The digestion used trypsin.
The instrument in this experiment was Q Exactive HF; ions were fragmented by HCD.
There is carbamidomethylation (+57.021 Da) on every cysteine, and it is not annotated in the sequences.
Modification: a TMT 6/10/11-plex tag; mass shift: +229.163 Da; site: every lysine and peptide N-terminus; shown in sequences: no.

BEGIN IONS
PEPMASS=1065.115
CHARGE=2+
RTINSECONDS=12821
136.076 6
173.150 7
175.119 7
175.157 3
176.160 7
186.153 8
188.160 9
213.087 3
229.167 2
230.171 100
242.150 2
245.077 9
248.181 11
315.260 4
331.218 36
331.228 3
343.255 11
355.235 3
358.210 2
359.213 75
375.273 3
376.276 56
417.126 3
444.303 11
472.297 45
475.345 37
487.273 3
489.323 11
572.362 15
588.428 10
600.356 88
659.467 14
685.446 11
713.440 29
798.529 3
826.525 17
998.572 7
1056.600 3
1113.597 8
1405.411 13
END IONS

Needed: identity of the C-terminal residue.
K = lysine.

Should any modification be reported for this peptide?
No, nothing to report.

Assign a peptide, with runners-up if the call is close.
#1 ELQLLGDDEVEAIVK, secure, 99%

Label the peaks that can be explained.
m/z 230.171: whole tag
m/z 242.150: int(LQ)
m/z 245.077: int(DE)
m/z 331.218: a1
m/z 355.235: int(LQL)
m/z 359.213: b1
m/z 376.276: y1
m/z 417.126: int(GDDE)
m/z 444.303: a2
m/z 472.297: b2
m/z 475.345: y2
m/z 572.362: a3
m/z 588.428: y3
m/z 600.356: b3
m/z 659.467: y4
m/z 685.446: a4
m/z 713.440: b4
m/z 798.529: a5
m/z 826.525: b5
m/z 998.572: b7
m/z 1056.600: p-NH3^2+
m/z 1113.597: b8

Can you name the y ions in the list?
y1, y2, y3 and y4.

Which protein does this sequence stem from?
Proteasome subunit alpha type (EHUX00137_LOCUS38281, A0A7S3WY69), residues 225 to 239; number of other genes with the same peptide: 2.

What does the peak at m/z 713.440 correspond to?
The peak at m/z 713.440 is b4: the first 4 residues (ELQL), charge 1+.

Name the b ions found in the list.
b1, b2, b3, b4, b5, b7 and b8.